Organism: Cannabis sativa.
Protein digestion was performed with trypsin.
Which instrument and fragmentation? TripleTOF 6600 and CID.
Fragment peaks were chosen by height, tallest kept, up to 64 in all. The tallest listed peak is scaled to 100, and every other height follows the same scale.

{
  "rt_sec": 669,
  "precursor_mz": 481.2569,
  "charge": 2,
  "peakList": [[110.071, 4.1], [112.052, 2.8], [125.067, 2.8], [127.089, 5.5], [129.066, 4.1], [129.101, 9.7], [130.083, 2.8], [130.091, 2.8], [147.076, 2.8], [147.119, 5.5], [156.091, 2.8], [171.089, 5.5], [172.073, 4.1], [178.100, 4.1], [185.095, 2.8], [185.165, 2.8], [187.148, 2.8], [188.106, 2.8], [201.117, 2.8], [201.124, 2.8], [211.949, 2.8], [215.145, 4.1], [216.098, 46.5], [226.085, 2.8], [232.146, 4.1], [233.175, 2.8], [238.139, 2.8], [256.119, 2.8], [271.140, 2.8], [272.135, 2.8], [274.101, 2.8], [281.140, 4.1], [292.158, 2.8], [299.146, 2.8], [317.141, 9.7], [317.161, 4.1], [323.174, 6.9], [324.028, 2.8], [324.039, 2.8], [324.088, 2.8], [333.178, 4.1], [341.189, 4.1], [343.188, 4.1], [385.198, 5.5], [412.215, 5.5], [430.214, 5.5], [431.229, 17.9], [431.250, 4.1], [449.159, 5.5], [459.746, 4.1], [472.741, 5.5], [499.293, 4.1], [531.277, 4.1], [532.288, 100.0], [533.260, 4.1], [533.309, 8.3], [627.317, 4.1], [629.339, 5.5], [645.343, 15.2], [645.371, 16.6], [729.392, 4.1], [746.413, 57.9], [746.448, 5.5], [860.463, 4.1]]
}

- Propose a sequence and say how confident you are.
  TNTITAQGR
P(correct): 99%

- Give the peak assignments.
  y4 (431.229), y5 +T (532.288), y6 +I (645.371), y7 +T (746.413), y8 +N (860.463), b2 +TN (216.098), b3 +T (317.141), b5 +IT (531.277), y7-NH3 (729.392), b4-H2O (412.215), a2 (188.106), parent-NH3^2+ (472.741)

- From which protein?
  Pectinesterase (A0A803P2R3), residues 394 to 402; it is shared, with other genes numbering 1.

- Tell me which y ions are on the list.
  y4, y5, y6, y7 and y8.

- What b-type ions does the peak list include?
  b2, b3 and b5.

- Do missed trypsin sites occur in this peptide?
  No, none.